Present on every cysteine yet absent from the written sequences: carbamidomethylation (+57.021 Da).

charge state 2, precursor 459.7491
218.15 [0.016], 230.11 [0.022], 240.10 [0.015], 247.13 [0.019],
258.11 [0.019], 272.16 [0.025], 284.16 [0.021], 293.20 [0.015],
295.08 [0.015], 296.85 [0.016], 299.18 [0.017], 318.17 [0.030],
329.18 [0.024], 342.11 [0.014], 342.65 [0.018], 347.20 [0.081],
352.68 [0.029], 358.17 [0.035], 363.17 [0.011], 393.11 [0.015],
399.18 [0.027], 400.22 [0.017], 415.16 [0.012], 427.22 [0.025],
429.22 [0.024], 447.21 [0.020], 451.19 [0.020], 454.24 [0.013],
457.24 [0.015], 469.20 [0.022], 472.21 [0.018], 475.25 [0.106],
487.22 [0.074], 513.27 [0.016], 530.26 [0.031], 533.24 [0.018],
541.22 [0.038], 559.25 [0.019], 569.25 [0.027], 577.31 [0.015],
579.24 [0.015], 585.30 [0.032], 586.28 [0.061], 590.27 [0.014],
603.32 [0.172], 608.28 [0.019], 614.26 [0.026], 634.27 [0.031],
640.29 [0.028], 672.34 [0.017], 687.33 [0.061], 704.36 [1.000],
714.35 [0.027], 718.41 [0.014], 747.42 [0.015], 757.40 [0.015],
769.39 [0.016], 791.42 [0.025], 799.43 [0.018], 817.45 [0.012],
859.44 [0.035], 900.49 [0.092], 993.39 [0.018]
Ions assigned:
mz,ion
218.15,y2 +AK
347.20,y3 +E
475.25,y4 +Q
603.32,y5 +Q
704.36,y6 +T
352.68,y6²⁺
817.45,y7 +I
329.18,y3-H2O
457.24,y4-H2O
585.30,y5-H2O
586.28,y5-NH3
687.33,y6-NH3
799.43,y7-H2O
400.22,y7-H2O²⁺
427.22,b4-NH3
230.11,internal TQ
240.10,internal QE-H2O
258.11,internal QE
358.17,internal TQQ
487.22,internal TQQE
Putative peptide: TITQQEAK
Confidence: near certain
Other contenders: nothing close
Chemical formula: C38H67N11O15 | Error: +2.0 ppm | Cleavages seen: 6 of 7 | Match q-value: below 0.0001 | Residues whose order the peaks leave open: A7-K8

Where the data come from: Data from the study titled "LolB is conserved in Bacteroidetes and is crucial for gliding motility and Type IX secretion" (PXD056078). Derived from Flavobacterium johnsoniae. Digestion was done with trypsin. The mass spectrometer was timsTOF Pro.